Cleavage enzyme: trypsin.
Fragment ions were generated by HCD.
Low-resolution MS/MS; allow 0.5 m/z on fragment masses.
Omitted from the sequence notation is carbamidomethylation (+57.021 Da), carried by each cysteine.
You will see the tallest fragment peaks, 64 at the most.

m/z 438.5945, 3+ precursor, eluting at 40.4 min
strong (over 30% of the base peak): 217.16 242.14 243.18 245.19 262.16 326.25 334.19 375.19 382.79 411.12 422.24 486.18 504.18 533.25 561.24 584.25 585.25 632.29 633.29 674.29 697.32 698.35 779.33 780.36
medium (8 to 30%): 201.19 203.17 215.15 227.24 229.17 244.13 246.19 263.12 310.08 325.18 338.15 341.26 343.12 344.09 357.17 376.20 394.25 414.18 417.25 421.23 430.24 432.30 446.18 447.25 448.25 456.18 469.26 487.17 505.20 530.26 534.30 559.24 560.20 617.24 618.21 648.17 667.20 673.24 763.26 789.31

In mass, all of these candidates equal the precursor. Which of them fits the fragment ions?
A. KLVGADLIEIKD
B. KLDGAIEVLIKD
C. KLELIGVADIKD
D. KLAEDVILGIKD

Answer: A (KLVGADLIEIKD).

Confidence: very strong
Explained peaks:
242.14	b2
262.16	y2
341.26	b3
375.19	y3
469.26	b5
504.18	y4
505.20	y4 13C
584.25	b6
617.24	y5
697.32	b7
698.35	b7 13C